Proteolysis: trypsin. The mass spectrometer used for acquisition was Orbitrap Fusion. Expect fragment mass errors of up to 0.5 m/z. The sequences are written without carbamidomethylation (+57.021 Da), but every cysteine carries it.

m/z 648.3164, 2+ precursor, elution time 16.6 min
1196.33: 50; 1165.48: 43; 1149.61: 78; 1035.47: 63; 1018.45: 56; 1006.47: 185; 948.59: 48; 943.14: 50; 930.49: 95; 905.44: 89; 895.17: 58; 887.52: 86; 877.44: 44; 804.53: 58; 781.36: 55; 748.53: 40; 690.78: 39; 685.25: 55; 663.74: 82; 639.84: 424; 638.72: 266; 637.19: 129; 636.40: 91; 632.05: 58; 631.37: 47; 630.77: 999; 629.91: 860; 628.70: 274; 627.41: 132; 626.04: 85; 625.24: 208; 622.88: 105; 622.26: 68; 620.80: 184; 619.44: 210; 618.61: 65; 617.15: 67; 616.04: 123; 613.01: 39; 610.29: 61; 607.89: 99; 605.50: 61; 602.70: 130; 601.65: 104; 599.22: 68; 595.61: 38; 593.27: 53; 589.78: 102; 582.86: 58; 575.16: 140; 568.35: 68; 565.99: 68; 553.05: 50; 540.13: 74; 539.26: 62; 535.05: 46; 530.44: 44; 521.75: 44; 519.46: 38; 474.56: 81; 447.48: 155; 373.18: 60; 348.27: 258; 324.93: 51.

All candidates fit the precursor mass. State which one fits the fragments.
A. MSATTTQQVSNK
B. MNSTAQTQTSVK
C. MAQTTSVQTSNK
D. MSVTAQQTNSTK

Choose A, MSATTTQQVSNK.

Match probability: 0.99
Matched peaks:
y3	348.27
y4	447.48
y7	804.53
y8	905.44
y9	1006.47
y10^2+	539.26
y11^2+	582.86
b6	593.27
b9	948.59
b10	1035.47
b11	1149.61
y6-H2O	685.25
y8-H2O	887.52
b4-H2O	373.18
b9-H2O	930.49
b10-NH3	1018.45
y5 or b6-H2O	575.16